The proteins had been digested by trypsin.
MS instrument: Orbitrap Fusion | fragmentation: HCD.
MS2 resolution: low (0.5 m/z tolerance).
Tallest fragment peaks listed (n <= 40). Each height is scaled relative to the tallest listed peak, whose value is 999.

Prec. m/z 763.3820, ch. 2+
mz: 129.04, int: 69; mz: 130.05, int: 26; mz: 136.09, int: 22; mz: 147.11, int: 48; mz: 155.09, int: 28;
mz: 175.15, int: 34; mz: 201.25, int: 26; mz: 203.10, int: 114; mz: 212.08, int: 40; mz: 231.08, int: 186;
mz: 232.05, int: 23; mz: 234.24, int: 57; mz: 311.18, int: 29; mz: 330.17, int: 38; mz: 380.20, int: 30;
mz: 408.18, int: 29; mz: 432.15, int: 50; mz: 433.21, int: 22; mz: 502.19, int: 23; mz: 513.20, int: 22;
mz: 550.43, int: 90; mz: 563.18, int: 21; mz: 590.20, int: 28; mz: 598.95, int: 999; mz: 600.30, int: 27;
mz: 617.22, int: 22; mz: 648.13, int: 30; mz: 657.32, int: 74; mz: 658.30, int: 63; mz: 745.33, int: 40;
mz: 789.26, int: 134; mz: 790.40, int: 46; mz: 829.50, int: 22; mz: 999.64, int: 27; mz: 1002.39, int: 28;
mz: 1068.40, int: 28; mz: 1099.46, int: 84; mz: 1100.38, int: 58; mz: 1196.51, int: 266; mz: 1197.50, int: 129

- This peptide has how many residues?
  14 residues.

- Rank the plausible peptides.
  - VMVPPNVPEEEASK, confident

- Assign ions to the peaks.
  147.11 is y1 | 234.24 is y2 | 563.18 is y5 | 789.26 is y7 | 1002.39 is y9 | 1099.46 is y10 | 550.43 is y10^2 | 1196.51 is y11 | 598.95 is y11^2 | 231.08 is b2 | 330.17 is b3 | 129.04 is y1-H2O | 203.10 is a2 | 790.40 is y7 isotope | 1100.38 is y10 isotope | 1197.50 is y11 isotope

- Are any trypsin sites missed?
  Zero missed sites.

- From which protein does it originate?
  Peroxiredoxin-6 (prdx6.S, Q7SYQ4), residues 186 to 199.

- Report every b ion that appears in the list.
  b2 and b3.